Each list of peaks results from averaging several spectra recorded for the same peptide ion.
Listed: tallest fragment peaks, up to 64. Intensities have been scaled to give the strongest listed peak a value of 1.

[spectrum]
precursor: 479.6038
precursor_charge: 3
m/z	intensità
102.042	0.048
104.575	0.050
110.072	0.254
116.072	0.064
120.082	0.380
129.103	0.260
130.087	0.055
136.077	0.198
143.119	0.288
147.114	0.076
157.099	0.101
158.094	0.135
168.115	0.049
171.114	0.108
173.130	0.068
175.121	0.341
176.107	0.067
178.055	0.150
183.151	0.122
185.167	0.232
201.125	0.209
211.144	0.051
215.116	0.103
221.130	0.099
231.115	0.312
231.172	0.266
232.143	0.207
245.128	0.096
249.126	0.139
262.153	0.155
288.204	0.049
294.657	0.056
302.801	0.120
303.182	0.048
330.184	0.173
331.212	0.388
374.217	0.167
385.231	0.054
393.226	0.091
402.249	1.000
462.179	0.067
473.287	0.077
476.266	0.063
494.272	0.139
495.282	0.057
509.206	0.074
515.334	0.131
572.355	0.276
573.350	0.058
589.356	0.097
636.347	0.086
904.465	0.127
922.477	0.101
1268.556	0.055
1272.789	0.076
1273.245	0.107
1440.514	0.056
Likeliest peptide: (carb)-LVHTLNGSGLAVGR (confident, 99%)
PTMs: carbamylation on the N-terminus
Monoisotopic mass: 1435.7896 Da
Explained intensity: 51%
Bond coverage: 9 of 13
Protein's organism: Escherichia coli
Stretches of unproven order: V2-H3, L5-S8
Explained peaks:
  175.121 y1+
  232.143 y2+
  331.212 y3+
  402.249 y4+
  515.334 y5+
  572.355 y6+
  157.099 b1+
  393.226 b3+
  494.272 b4+
  922.477 b9+
  158.094 y1-NH3+
  215.116 y2-NH3+
  476.266 b4-H2O+
  589.356 b5-H2O+
  904.465 b9-H2O+
  129.103 a1+
  143.119 int(GL-CO)
  171.114 int(GL)
  110.072 immonium H
  495.282 b4+ isotope
  573.350 y6+ isotope

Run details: The sample derives from Escherichia coli. The data were collected using HCD fragmentation.